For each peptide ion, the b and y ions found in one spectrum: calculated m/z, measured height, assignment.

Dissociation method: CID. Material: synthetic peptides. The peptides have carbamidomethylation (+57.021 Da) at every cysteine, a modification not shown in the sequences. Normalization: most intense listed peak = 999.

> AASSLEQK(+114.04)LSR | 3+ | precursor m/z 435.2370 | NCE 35
143.081: 50 [b2]
262.151: 50 [y2]
309.190: 50 [y4++]
373.219: 30 [y5++]
375.235: 100 [y3]
465.238: 10 [b8++]
494.283: 50 [y7++]
537.799: 50 [y8++]
581.315: 999 [y9++]
617.373: 70 [y4]

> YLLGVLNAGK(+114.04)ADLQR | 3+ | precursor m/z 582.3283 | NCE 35
277.155: 120 [b2]
390.239: 30 [b3]
416.262: 10 [y3]
486.765: 20 [y8++]
531.289: 20 [y4]
543.786: 40 [y9++]
546.329: 30 [b5]
600.328: 100 [y10++]
602.326: 30 [y5]
649.862: 40 [y11++]
659.413: 10 [b6]
678.373: 220 [y12++]
734.915: 999 [y13++]
791.457: 20 [y14++]
901.514: 10 [b9]

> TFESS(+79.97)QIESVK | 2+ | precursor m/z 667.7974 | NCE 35
246.181: 98 [y2]
249.123: 756 [b2]
288.174: 268 [y5++]
333.213: 902 [y3]
352.203: 98 [y6++]
378.166: 463 [b3]
435.702: 98 [y7++]
462.256: 999 [y4]
465.198: 268 [b4]
479.218: 560 [y8++]
543.739: 292 [y9++]
575.340: 634 [y5]
617.274: 414 [y10++]
632.196: 366 [b5]
703.398: 146 [y6]
870.397: 390 [y7]
873.339: 244 [b7]
957.429: 560 [y8]
1002.382: 98 [b8]
1086.471: 146 [y9]
1089.414: 73 [b9]
1188.482: 366 [b10]